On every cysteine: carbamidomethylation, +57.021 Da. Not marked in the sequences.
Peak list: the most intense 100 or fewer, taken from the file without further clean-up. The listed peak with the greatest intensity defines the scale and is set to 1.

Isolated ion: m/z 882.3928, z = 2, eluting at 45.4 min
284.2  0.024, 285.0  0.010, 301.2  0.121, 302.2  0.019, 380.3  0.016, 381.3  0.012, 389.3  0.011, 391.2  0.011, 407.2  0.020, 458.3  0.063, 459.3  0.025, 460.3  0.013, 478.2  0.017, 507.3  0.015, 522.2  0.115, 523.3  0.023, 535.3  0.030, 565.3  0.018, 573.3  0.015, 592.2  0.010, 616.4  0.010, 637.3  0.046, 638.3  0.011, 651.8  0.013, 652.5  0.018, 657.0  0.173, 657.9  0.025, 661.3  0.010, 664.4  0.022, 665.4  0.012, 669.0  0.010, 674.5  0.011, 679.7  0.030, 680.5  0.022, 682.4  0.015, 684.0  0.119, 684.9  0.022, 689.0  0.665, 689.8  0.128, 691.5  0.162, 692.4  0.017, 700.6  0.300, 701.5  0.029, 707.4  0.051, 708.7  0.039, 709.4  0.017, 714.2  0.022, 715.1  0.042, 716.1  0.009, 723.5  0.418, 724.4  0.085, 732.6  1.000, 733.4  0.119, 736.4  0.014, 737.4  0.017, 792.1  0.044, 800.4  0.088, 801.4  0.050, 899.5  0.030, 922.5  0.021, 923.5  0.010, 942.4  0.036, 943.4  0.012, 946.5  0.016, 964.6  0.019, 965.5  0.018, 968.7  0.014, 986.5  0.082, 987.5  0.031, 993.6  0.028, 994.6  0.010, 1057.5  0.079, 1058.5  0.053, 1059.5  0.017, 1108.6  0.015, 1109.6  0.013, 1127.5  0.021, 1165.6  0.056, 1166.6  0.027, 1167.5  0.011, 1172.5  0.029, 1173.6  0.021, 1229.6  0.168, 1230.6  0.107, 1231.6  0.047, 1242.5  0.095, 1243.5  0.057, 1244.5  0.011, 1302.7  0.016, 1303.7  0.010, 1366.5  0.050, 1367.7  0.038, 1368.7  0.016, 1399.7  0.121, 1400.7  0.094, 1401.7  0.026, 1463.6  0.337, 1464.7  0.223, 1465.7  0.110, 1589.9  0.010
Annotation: 732.6 -> y13++; 723.5 -> y13-H2O++; 1463.6 -> y13; 1464.7 -> y13 isotope; 1229.6 -> y11; 301.2 -> b2; 684.0 -> y12++; 522.2 -> y4; 1230.6 -> y11 isotope; 1242.5 -> b11; 800.4 -> y6; 986.5 -> y8; 1057.5 -> y9; 1243.5 -> b11 isotope; 1058.5 -> y9 isotope; 707.4 -> b6; 1366.5 -> y12; 801.4 -> y6 isotope; 637.3 -> y5; 1367.7 -> y12 isotope; 987.5 -> y8 isotope; 899.5 -> y7; 535.3 -> b4; 1172.5 -> y10; 523.3 -> y4 isotope; 1173.6 -> y10 isotope; 1127.5 -> b10; 638.3 -> y5 isotope
Candidate sequences:
- YHPHGDASVYDTM(ox)VR - 0.99
Modified residues: oxidation on M13
Molecular formula: C76H110N22O25S
Matched intensity: 52%
Protein: DNA gyrase subunit A (gyrA, Q6MRR7)
Precursor neutral mass: 1762.771 Da
Order not shown by the fragments: Y1-H2, T12-R15

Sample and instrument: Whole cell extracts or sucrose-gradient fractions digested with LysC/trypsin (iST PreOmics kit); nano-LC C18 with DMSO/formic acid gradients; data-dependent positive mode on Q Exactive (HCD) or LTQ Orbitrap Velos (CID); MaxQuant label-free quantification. Sample conditions: organism: Bdellovibrio bacteriovorus; material: cells; extract: sucrose gradient top fraction (soluble cytosolic proteins); method: LTQ Orbitrap Velos, CID, 120 min stepped gradient. The protease here was trypsin. How were the ions fragmented? By CID. Low-resolution MS/MS; allow 0.5 m/z on fragment masses.